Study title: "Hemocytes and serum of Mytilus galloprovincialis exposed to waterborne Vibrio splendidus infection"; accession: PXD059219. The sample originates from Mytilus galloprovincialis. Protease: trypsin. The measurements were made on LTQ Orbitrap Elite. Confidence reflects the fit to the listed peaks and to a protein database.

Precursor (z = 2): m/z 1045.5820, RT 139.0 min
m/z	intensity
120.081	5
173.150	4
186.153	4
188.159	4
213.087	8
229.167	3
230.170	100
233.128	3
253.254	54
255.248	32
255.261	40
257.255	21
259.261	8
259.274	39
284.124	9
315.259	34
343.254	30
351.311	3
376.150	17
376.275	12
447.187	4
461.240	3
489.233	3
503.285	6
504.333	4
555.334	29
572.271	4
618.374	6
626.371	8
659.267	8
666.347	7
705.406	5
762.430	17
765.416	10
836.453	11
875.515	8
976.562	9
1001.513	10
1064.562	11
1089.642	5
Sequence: (tmt)-LPDAPYDITIGSNQK(tmt) (firm)
Elemental formula: C88[13C]8H154N20[15N]2O29 | Theoretical neutral mass: 2089.1461 Da | Cleavages seen: 11 of 14 | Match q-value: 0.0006 | Protein match: Uncharacterized protein (MGAL_10B014376, A0A8B6HNV5) | Location: 62-76 | Organism: Mytilus galloprovincialis | Stretches of unproven order: P2-D3, P5-D7
Interpreted peaks:
- 230.170: cleaved tag
- 284.124: internal PDA
- 315.259: a1
- 343.254: b1
- 376.150: internal PYD
- 376.275: y1
- 447.187: internal DAPY
- 489.233: internal PYDI
- 504.333: y2
- 555.334: b3
- 618.374: y3
- 626.371: b4
- 659.267: internal PDAPYD
- 705.406: y4
- 762.430: y5
- 875.515: y6
- 976.562: y7
- 1001.513: b7
- 1089.642: y8